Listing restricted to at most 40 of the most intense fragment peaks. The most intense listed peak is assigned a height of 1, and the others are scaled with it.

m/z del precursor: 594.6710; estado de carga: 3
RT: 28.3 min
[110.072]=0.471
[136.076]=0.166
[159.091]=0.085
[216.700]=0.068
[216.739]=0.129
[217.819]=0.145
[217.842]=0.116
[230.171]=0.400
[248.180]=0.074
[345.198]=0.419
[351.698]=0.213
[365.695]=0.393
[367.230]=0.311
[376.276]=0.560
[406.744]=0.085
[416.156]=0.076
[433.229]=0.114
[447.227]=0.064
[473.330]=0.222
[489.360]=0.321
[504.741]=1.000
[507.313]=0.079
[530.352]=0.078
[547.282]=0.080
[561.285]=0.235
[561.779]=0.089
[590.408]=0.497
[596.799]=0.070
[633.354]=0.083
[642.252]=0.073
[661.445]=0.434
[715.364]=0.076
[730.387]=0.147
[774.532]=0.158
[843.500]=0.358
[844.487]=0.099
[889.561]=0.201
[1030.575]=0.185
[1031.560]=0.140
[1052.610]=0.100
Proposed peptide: (tmt)-HPEHYDLATLK(tmt) [99%]
Mods: a TMT 6/10/11-plex tag on the N-terminus and a TMT 6/10/11-plex tag on K11
Monoisotopic mass: 1780.9878 Da
Bonds covered: 8 of 10
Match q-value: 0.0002
Organism: Rattus norvegicus
Neutral mass: 1780.991 Da
Residues the ladder does not order: P2-H4
Labelled peaks: 504.74: b6^2, 376.28: y1, 590.41: y3, 110.07: immonium H, 661.45: y4, 230.17: cleaved tag, 365.70: b4^2, 489.36: y2, 367.23: b1, 561.29: b7^2, 889.56: y6, 136.08: immonium Y, 774.53: y5, 730.39: b4, 1052.61: y7, 416.16: HYD internal, 642.25: PEHYD internal, 596.80: b8^2, 447.23: b5^2

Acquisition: In terms of species, the sample is from Rattus norvegicus. Recorded for this sample: material: adenohypophysis; multiplexed conditions: negative control and GnRH (gonadorelin) treated. Enzymatic digestion was performed using trypsin. Precursors were fragmented using HCD; instrument: Q Exactive HF.